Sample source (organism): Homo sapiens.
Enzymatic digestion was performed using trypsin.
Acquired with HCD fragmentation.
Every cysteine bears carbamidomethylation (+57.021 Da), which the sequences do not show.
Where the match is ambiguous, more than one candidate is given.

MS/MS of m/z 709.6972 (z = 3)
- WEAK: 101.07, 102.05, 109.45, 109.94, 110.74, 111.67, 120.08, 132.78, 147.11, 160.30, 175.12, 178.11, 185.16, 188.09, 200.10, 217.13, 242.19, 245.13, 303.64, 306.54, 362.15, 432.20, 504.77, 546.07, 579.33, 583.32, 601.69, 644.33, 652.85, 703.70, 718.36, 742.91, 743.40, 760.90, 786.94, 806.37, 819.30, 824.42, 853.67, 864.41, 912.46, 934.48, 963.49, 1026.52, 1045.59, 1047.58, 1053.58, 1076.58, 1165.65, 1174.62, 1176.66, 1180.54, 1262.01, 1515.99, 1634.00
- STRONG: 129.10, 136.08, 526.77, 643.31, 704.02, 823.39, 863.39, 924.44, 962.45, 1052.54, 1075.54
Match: [Acetyl]-RLSEDYGVLKTDEGIAYR
Certainty: 0.99
Modifications: acetylation on the N-terminus
Calculated mass: 2126.0644 Da
Precursor error: +2.5 ppm
Share of listed intensity explained: 53%
Source protein: Peroxiredoxin-2 (PRDX2, P32119)
Protein positions: 110-127
Measured neutral mass: 2126.070 Da
Order not shown by the fragments: R1-D5, D12-Y17
Fragment matches: 102.05 is E immonium, 136.08 is Y immonium, 175.12 is y_1, 242.19 is int(LK), 432.20 is b_7²⁺, 526.77 is y_9²⁺, 583.32 is y_10²⁺, 643.31 is b_5, 644.33 is b_11-NH3²⁺, 652.85 is b_11²⁺, 703.70 is p-H2O³⁺, 704.02 is p-NH3³⁺, 806.37 is b_6, 823.39 is y_7, 863.39 is b_7, 924.44 is y_8, 962.45 is b_8, 1052.54 is y_9, 1075.54 is b_9